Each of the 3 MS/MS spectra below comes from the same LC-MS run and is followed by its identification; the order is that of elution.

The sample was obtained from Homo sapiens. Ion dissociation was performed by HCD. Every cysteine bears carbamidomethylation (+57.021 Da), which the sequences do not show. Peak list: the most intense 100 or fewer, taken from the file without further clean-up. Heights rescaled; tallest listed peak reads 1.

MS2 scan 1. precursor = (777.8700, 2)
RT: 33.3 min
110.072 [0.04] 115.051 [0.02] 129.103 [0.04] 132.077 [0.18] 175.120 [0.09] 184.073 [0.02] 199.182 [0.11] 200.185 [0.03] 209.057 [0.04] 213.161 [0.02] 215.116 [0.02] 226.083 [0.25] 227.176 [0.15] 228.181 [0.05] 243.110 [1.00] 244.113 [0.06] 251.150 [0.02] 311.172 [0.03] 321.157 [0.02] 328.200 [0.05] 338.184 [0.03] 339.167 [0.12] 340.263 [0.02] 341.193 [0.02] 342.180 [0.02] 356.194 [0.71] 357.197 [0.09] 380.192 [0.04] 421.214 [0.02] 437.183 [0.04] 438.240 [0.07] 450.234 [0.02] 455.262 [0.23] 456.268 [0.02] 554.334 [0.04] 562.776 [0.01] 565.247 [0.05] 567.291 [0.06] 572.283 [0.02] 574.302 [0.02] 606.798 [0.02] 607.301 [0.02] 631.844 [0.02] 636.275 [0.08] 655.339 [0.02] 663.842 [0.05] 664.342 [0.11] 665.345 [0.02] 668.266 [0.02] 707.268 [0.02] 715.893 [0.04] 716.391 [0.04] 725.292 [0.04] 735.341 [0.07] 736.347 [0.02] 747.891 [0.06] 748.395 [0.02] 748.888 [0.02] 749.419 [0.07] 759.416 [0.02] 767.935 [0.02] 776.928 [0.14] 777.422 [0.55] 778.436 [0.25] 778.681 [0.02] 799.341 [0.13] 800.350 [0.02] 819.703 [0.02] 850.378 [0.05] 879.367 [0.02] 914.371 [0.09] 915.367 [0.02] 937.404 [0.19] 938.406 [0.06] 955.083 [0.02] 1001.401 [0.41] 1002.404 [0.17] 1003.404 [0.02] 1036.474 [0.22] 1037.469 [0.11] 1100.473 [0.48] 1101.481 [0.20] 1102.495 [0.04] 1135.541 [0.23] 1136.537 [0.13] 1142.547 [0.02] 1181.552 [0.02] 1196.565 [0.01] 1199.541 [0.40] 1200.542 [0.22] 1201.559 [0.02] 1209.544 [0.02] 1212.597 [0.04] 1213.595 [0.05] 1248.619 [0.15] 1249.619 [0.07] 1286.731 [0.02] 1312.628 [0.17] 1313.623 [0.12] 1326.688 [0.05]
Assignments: 175.12 y1 +R | 437.18 y3 +M(+15.99)D | 565.25 y4 +Q | 636.28 y5 +A | 799.34 y6 +Y | 914.37 y7 +D | 1001.40 y8 +S | 1100.47 y9 +V | 1199.54 y10 +V | 1312.63 y11 +I | 243.11 b2 +NQ | 356.19 b3 +I | 455.26 b4 +V | 554.33 b5 +V | 572.28 y5-CH4SO | 735.34 y6-CH4SO | 850.38 y7-CH4SO | 937.40 y8-CH4SO | 1036.47 y9-CH4SO | 1135.54 y10-CH4SO | 1248.62 y11-CH4SO | 226.08 b2-NH3 | 338.18 b3-H2O | 339.17 b3-NH3 | 438.24 b4-NH3 | 215.12 a2 | 328.20 a3 | 213.16 IV internal | 244.11 b2 isotope | 357.20 b3 isotope | 456.27 b4 isotope | 736.35 y6-CH4SO isotope | 800.35 y6 isotope | 915.37 y7 isotope | 938.41 y8-CH4SO isotope | 1002.40 y8 isotope | 1003.40 y8 2nd isotope | 1037.47 y9-CH4SO isotope | 1101.48 y9 isotope | 1136.54 y10-CH4SO isotope | 1200.54 y10 isotope | 1249.62 y11-CH4SO isotope | 1313.62 y11 isotope
Best match: NQIVVSDYAQM(+15.99)DR
Reliability: high, 99%
Matched intensity: 70%; Backbone bonds with an ion: 10 of 12; Source protein: T-complex protein 1 subunit delta (CCT4, P50991); Residues: 262-274; Taxon: Homo sapiens

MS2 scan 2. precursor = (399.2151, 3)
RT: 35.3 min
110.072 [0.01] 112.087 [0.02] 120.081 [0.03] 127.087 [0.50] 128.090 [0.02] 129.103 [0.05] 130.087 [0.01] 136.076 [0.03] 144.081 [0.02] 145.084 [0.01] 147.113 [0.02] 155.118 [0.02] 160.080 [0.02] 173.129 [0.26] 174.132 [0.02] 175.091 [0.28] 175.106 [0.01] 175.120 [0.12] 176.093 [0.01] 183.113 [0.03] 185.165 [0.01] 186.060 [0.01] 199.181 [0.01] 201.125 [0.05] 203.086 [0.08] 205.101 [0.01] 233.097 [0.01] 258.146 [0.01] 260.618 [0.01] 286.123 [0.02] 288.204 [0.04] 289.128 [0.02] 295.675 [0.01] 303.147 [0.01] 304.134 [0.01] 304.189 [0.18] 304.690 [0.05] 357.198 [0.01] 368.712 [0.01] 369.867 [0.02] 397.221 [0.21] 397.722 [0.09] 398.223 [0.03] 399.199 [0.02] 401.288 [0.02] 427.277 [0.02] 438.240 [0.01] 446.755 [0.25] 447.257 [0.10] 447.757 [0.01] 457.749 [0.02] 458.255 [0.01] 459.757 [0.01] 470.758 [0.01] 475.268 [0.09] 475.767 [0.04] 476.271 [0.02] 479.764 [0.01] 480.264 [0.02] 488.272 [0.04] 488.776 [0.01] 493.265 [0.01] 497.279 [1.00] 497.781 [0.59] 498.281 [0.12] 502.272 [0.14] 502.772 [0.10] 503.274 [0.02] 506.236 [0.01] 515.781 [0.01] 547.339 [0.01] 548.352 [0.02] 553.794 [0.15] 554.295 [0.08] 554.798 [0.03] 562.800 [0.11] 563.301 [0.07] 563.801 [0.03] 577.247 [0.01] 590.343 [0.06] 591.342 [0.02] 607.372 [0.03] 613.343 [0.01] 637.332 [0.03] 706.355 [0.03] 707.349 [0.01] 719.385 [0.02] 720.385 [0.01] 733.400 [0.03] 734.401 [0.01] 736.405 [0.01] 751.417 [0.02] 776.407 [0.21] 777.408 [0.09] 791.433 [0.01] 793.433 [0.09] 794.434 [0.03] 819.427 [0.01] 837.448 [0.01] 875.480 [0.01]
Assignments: 288.20 y2 +RL | 607.37 y4 +YR | 304.19 y4++ | 368.71 y5++ +E | 793.43 y6 +G | 397.22 y6++ | 446.76 y7++ +V | 497.28 y8++ +T | 562.80 y9++ +M | 203.09 b2 +AM | 304.13 b3 +T | 427.28 y3-NH3 | 590.34 y4-NH3 | 295.68 y4-NH3++ | 719.39 y5-NH3 | 776.41 y6-NH3 | 875.48 y7-NH3 | 438.24 y7-NH3++ | 488.27 y8-H2O++ | 553.79 y9-H2O++ | 286.12 b3-H2O | 175.09 a2 | 173.13 TV-CO internal | 183.11 TV-H2O internal | 201.13 TV internal | 205.10 MT-CO internal | 233.10 MT internal | 258.15 TVG internal | 476.27 YRR internal | 506.24 GEYR internal | 112.09 imm. R-NH3 | 136.08 imm. Y | 174.13 TV-CO internal isotope | 176.09 a2 isotope | 304.69 y4++ isotope | 397.72 y6++ isotope | 398.22 y6++ 2nd isotope | 447.26 y7++ isotope | 447.76 y7++ 2nd isotope | 488.78 y8-H2O++ isotope | 497.78 y8++ isotope | 498.28 y8++ 2nd isotope | 554.30 y9-H2O++ isotope | 554.80 y9-H2O++ 2nd isotope | 563.30 y9++ isotope | 563.80 y9++ 2nd isotope | 591.34 y4-NH3 isotope | 720.39 y5-NH3 isotope | 777.41 y6-NH3 isotope | 794.43 y6 isotope
Best match: AMTVGEYRRL
Reliability: high, 99%
Matched intensity: 74%; Backbone bonds with an ion: 7 of 9; Source protein: Lysine-specific demethylase 4B (KDM4B, O94953); Residues: 92-101; Taxon: Homo sapiens

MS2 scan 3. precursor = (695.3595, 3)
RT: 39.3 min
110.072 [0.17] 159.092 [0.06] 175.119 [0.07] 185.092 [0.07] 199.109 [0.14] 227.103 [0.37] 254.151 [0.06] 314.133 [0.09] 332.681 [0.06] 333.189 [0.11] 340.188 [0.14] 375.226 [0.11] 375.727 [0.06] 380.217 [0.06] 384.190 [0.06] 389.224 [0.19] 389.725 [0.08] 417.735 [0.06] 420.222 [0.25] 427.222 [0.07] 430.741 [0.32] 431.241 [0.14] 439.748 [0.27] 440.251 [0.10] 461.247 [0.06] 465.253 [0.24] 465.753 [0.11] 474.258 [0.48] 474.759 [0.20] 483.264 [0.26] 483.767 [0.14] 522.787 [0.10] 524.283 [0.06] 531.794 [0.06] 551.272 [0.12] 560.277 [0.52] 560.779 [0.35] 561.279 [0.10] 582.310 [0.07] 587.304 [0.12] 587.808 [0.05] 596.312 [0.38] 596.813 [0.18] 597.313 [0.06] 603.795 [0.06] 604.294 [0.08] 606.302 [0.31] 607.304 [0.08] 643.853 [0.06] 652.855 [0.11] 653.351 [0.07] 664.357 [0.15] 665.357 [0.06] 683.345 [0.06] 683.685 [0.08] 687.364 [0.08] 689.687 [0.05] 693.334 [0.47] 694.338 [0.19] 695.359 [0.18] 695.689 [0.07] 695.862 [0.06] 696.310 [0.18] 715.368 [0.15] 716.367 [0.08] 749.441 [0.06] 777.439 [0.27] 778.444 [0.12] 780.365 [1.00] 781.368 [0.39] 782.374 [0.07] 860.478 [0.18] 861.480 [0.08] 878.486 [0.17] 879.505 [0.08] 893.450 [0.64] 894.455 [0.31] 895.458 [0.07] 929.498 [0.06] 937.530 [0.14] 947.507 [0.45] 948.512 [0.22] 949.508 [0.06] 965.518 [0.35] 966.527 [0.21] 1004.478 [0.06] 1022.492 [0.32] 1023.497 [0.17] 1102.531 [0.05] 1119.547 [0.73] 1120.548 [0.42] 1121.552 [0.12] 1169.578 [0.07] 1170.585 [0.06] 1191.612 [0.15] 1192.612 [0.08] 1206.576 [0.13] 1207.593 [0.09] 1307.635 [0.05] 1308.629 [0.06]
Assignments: 175.12 y1 +R | 333.19 y3 +AS | 420.22 y4 +S | 606.30 y5 +W | 693.33 y6 +S | 780.37 y7 +S | 893.45 y8 +L | 1022.49 y9 +E | 1119.55 y10 +P | 560.28 y10++ | 1206.58 y11 +S | 603.80 y11++ | 1307.64 y12 +T | 664.36 b6 | 332.68 b6++ | 777.44 b7 +L | 389.22 b7++ | 878.49 b8 +T | 439.75 b8++ | 965.52 b9 +S | 483.26 b9++ | 531.79 b10++ +P | 1191.61 b11 +E | 596.31 b11++ | 652.86 b12++ +L | 1004.48 y9-H2O | 551.27 y10-H2O++ | 474.26 b4-H2O | 380.22 b7-H2O++ | 860.48 b8-H2O | 430.74 b8-H2O++ | 947.51 b9-H2O | 522.79 b10-H2O++ | 587.30 b11-H2O++ | 643.85 b12-H2O++ | 687.36 b13-H2O++ | 749.44 a7 | 937.53 a9 | 689.69 precursor-NH3+++ | 695.36 precursor+++ | 185.09 SP internal | 199.11 PT internal | 227.10 PE internal | 314.13 SPE internal | 340.19 PEL internal | 427.22 SPEL internal | 110.07 imm. H | 159.09 imm. W | 389.73 b7++ isotope | 431.24 b8-H2O++ isotope | 440.25 b8++ isotope | 483.77 b9++ isotope | 560.78 y10++ isotope | 561.28 y10++ 2nd isotope | 587.81 b11-H2O++ isotope | 596.81 b11++ isotope | 597.31 b11++ 2nd isotope | 604.29 y11++ isotope | 607.30 y5 isotope | 653.35 b12++ isotope | 665.36 b6 isotope | 694.34 y6 isotope | 695.69 precursor+++ isotope | 778.44 b7 isotope | 781.37 y7 isotope | 782.37 y7 2nd isotope | 861.48 b8-H2O isotope | 894.46 y8 isotope | 895.46 y8 2nd isotope | 948.51 b9-H2O isotope | 949.51 b9-H2O 2nd isotope | 966.53 b9 isotope | 1023.50 y9 isotope | 1120.55 y10 isotope | 1121.55 y10 2nd isotope | 1192.61 b11 isotope | 1308.63 y12 isotope
Best match: HTRPTALTSPELSSWSASR
Reliability: high, 99%
Matched intensity: 87%; Backbone bonds with an ion: 12 of 18; Source protein: Lysine-specific demethylase 4B (KDM4B, O94953); Residues: 344-362; Taxon: Homo sapiens